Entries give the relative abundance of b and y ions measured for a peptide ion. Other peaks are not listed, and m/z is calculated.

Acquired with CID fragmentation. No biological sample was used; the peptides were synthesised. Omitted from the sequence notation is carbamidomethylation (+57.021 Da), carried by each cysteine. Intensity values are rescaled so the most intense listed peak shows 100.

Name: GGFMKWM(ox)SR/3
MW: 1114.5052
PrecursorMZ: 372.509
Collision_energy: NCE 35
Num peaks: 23
115.050 4 b2
131.579 1 y2^2+
175.119 4 y1
205.097 2 y3^2+
261.131 1 b5^2+
262.119 16 b3
262.151 16 y2
298.136 3 y4^2+
354.170 100 b6^2+
362.184 25 y5^2+
393.159 5 b4
409.186 3 y3
427.688 80 b7^2+
427.704 80 y6^2+
471.204 2 b8^2+
501.238 53 y7^2+
521.254 2 b5
529.749 17 y8^2+
595.266 2 y4
707.333 1 b6
723.361 1 y5
854.369 1 b7
854.401 1 y6

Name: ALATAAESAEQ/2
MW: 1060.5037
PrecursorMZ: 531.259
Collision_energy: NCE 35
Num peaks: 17
185.128 2 b2
256.166 6 b3
276.119 8 y2
347.156 7 y3
357.213 8 b4
428.250 18 b5
434.188 100 y4
499.287 52 b6
563.231 48 y5
628.330 100 b7
634.268 24 y6
705.305 12 y7
715.362 10 b8
786.399 14 b9
806.353 13 y8
877.390 4 y9
915.442 49 b10

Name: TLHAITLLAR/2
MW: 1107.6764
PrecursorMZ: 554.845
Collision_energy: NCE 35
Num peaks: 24
175.119 1 y1
215.139 1 b2
246.156 2 y2
268.663 1 b5^2+
287.190 1 y5^2+
319.187 1 b6^2+
352.198 12 b3
359.240 2 y3
379.250 1 y7^2+
423.235 9 b4
432.271 1 b8^2+
447.780 100 y8^2+
472.324 3 y4
504.322 2 y9^2+
536.319 9 b5
573.372 14 y5
637.367 2 b6
686.456 19 y6
750.451 1 b7
757.493 27 y7
863.535 2 b8
894.552 7 y8
934.572 2 b9
1007.636 1 y9

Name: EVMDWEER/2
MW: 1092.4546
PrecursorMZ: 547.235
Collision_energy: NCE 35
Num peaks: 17
175.119 10 y1
229.118 6 b2
304.162 18 y2
310.145 1 y4^2+
360.159 2 b3
367.659 1 y5^2+
433.179 100 y6^2+
433.204 100 y3
475.186 3 b4
482.713 5 y7^2+
619.283 41 y4
661.265 2 b5
734.310 48 y5
790.308 2 b6
865.351 24 y6
919.350 4 b7
964.419 2 y7

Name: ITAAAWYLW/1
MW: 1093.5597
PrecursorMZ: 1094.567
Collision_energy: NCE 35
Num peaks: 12
318.181 1 y2
357.213 1 b4
428.250 2 b5
481.245 1 y3
614.330 20 b6
667.324 11 y4
738.361 4 y5
777.393 71 b7
809.398 4 y6
880.435 4 y7
890.477 100 b8
981.483 1 y8

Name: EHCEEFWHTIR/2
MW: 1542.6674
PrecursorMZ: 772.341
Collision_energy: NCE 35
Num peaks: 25
267.109 18 b2
288.203 11 y2
343.116 1 b5^2+
389.251 57 y3
427.139 26 b3
430.232 6 y6^2+
509.690 8 b7^2+
526.310 93 y4
556.182 16 b4
559.275 3 y8^2+
628.743 6 b9^2+
639.290 50 y9^2+
685.225 16 b5
685.285 16 b10^2+
707.820 100 y10^2+
712.389 69 y5
832.293 21 b6
859.457 51 y6
988.500 31 y7
1018.372 28 b7
1117.542 37 y8
1155.431 19 b8
1256.479 9 b9
1277.573 75 y9
1369.563 12 b10

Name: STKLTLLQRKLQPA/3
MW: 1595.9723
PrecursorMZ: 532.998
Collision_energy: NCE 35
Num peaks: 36
159.095 1 b3^2+
187.108 21 y2
189.087 2 b2
266.160 1 b5^2+
315.166 1 y3
317.182 2 b3
356.727 1 y6^2+
379.245 1 b7^2+
420.756 1 y7^2+
428.250 1 y4
430.266 8 b4
443.274 1 b8^2+
477.298 5 y8^2+
521.324 16 b9^2+
531.314 1 b5
556.345 1 y5
584.364 27 y10^2+
585.372 22 b10^2+
640.906 100 y11^2+
641.914 28 b11^2+
644.398 6 b6
704.954 64 y12^2+
705.943 70 b12^2+
712.446 2 y6
754.470 2 b13^2+
755.477 3 y13^2+
757.482 2 b7
840.505 2 y7
885.540 1 b8
953.589 1 y8
1041.641 1 b9
1066.673 1 y9
1167.721 1 y10
1169.736 1 b10
1280.805 1 y11
1282.821 1 b11

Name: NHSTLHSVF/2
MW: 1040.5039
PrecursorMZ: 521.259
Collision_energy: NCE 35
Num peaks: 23
166.086 18 y1
245.126 25 y4^2+
252.109 35 b2
265.155 10 y2
277.140 18 b5^2+
301.668 1 y5^2+
339.141 19 b3
345.670 27 b6^2+
352.187 4 y3
352.192 4 y6^2+
389.186 79 b7^2+
395.708 1 y7^2+
438.720 100 b8^2+
440.189 2 b4
464.238 39 y8^2+
489.246 20 y4
553.273 6 b5
602.330 3 y5
690.332 26 b6
703.377 7 y6
777.364 14 b7
790.409 39 y7
876.432 7 b8

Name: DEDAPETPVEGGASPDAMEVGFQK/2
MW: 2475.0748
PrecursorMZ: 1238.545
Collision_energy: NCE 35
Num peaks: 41
360.104 1 b3
422.240 1 y3
431.141 1 b4
479.261 7 y4
528.194 1 b5
578.330 5 y5
640.303 1 y12^2+
657.236 2 b6
697.324 1 y14^2+
707.372 5 y6
758.284 12 b7
838.413 6 y7
855.337 1 b8
909.450 7 y8
910.430 7 y18^2+
954.405 5 b9
974.951 1 y19^2+
1023.478 100 y20^2+
1024.477 8 y9
1083.448 8 b10
1121.530 32 y10
1140.469 2 b11
1181.031 1 y23^2+
1197.491 3 b12
1208.562 23 y11
1268.528 8 b13
1279.599 6 y12
1336.620 7 y13
1355.560 11 b14
1393.642 20 y14
1452.613 1 b15
1522.684 12 y15
1567.639 4 b16
1621.753 1 y16
1638.677 2 b17
1718.805 51 y17
1769.717 4 b18
1819.853 9 y18
1898.760 4 b19
1948.896 1 y19
1997.828 8 b20

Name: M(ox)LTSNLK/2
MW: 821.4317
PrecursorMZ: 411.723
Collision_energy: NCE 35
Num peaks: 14
147.113 4 y1
231.140 1 y4^2+
260.197 4 y2
261.127 39 b2
281.663 2 y5^2+
338.205 1 y6^2+
362.174 9 b3
374.240 4 y3
449.206 1 b4
461.272 18 y4
562.320 100 y5
563.249 26 b5
675.404 8 y6
676.333 6 b6

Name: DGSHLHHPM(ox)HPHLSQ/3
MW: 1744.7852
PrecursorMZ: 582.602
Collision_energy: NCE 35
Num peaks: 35
173.056 1 b2
199.077 2 b4^2+
234.108 26 y2
242.629 1 y4^2+
260.088 1 b3
347.193 7 y3
359.685 1 y6^2+
392.678 8 b7^2+
397.147 4 b4
433.203 1 y7^2+
441.204 5 b8^2+
481.729 67 y8^2+
484.251 5 y4
510.231 12 b5
514.722 11 b9^2+
550.259 21 y9^2+
581.304 1 y5
583.251 1 b10^2+
618.788 25 y10^2+
647.290 13 b6
675.330 22 y11^2+
700.307 88 b12^2+
718.363 3 y6
743.860 15 y12^2+
756.849 100 b13^2+
784.349 51 b7
787.376 3 y13^2+
800.365 45 b14^2+
865.398 1 y7
881.401 1 b8
962.451 8 y8
1028.437 2 b9
1099.510 1 y9
1165.496 4 b10
1262.548 1 b11

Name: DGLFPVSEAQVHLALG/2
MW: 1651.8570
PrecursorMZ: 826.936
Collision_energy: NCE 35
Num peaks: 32
260.160 1 y3
286.140 5 b3
433.208 16 b4
469.259 1 y9^2+
510.303 7 y5
530.261 1 b5
562.309 3 y11^2+
609.372 6 y6
610.835 18 y12^2+
629.329 10 b6
640.817 2 b12^2+
684.370 34 y13^2+
697.359 11 b13^2+
716.361 10 b7
732.878 78 b14^2+
737.430 20 y7
769.422 6 y15^2+
789.420 97 b15^2+
808.468 48 y8
845.404 4 b8
916.441 8 b9
937.510 7 y9
1024.542 14 y10
1044.500 7 b10
1123.611 4 y11
1143.568 7 b11
1220.663 100 y12
1280.627 3 b12
1367.732 5 y13
1393.711 5 b13
1464.748 4 b14
1480.816 1 y14

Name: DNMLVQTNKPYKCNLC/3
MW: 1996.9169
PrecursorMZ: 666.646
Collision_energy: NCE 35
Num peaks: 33
230.077 7 b2
292.133 2 y2
361.118 13 b3
406.175 1 y3
429.186 3 y6^2+
474.202 12 b4
477.712 10 y7^2+
541.760 6 y8^2+
566.206 3 y4
571.287 3 b10^2+
573.270 17 b5
598.781 8 y9^2+
649.305 28 y10^2+
694.301 2 y5
701.329 3 b6
713.334 40 y11^2+
716.866 1 b12^2+
762.869 70 y12^2+
802.376 4 b7
819.411 53 y13^2+
853.903 7 b14^2+
857.364 2 y6
884.931 36 y14^2+
910.445 100 b15^2+
916.419 2 b8
941.952 2 y15^2+
954.417 9 y7
1044.514 3 b9
1082.512 1 y8
1141.567 1 b10
1196.555 1 y9
1304.630 1 b11
1432.725 1 b12